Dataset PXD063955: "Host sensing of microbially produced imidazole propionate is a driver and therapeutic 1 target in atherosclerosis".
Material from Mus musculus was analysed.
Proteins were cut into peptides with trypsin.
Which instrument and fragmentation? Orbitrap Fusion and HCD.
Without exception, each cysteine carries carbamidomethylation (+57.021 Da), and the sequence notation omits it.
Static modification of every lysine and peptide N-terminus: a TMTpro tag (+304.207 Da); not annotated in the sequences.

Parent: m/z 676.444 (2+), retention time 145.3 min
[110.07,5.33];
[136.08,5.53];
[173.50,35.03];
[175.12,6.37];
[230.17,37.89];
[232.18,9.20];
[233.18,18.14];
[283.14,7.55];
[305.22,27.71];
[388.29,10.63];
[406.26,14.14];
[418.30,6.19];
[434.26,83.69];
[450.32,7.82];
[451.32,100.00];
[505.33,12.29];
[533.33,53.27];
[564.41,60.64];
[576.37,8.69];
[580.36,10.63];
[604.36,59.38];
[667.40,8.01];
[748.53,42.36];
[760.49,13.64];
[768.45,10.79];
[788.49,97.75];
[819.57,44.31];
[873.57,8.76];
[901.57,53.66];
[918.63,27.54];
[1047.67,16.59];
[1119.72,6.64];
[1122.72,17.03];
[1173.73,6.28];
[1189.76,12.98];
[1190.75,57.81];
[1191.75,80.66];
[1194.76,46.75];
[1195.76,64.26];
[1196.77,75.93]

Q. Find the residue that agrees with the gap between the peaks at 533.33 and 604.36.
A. The two peaks differ by 71.03; this matches alanine (A), residue mass 71.04.

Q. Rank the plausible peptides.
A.
* EVAALLK | near certain

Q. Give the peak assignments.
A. 305.22 whole tag, 406.26 a1, 434.26 b1, 451.32 y1, 505.33 a2, 533.33 b2, 564.41 y2, 576.37 a3, 604.36 b3, 748.53 y4, 760.49 a5, 788.49 b5, 819.57 y5, 873.57 a6, 901.57 b6, 918.63 y6

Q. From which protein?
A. Fatty acid synthase (Fasn, P19096), residues 1802 to 1808; the same sequence is also encoded elsewhere (other genes: 1).